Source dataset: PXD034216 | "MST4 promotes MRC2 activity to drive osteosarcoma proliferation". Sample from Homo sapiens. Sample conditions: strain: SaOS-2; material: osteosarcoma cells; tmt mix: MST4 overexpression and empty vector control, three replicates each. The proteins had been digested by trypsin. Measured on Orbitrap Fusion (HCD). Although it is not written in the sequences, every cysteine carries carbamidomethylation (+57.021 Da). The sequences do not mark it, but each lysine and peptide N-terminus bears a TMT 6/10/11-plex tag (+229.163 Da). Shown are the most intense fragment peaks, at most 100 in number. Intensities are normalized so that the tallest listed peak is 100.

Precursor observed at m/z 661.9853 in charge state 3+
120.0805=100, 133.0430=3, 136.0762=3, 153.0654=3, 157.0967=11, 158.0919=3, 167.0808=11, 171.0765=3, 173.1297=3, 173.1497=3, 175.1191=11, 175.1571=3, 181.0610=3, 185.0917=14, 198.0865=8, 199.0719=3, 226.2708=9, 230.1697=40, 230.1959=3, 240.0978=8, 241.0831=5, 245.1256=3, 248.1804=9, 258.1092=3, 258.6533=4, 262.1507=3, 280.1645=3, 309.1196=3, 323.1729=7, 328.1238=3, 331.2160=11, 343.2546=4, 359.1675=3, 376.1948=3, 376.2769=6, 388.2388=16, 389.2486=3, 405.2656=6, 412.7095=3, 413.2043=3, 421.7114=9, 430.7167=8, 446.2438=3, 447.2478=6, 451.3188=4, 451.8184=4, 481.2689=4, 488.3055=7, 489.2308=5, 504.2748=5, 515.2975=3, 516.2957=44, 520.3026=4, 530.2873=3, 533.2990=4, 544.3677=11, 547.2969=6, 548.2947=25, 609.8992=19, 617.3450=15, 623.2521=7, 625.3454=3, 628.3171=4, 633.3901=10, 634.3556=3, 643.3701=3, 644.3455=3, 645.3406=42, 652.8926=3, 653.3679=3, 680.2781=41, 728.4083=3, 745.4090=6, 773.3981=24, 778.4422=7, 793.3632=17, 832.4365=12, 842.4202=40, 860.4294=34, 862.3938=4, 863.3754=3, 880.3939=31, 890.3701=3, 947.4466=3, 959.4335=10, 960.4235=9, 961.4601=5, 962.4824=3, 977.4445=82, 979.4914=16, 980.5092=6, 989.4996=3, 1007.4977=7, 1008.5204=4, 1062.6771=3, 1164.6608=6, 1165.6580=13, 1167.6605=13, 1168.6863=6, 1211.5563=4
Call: TGQEQSFPSLGSCNSR (99%)
PTMs: only the fixed ones; Formula: C78[13C]4H131N24[15N]O30S; Calculated monoisotopic mass: 1982.9319 Da; Precursor error: +1.1 ppm; Matched intensity: 66%; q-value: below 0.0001; Taxon: Homo sapiens; Observed mass: 1982.934 Da
Interpreted peaks:
120.08,F immonium
133.04,C(cam) immonium
157.10,internal PS-CO
158.09,y(1)-NH3
167.08,internal PS-H2O
175.12,y(1)
185.09,internal PS
230.17,whole tag
240.10,internal QE-H2O
245.13,y(2)-NH3
258.11,internal QE
262.15,y(2)
331.22,b(1)
359.17,y(3)-NH3
376.19,y(3)
388.24,b(2)
488.31,a(3)
489.23,y(9)++
516.30,b(3)
617.35,a(4)
623.25,y(5)
628.32,b(4)-NH3
645.34,b(4)
680.28,y(6)
773.40,b(5)
793.36,y(7)
832.44,a(6)
842.42,b(6)-H2O
860.43,b(6)
863.38,y(8)-NH3
880.39,y(8)
959.43,y(9)-H2O
960.42,y(9)-NH3
977.44,y(9)
1007.50,b(7)
1211.56,y(11)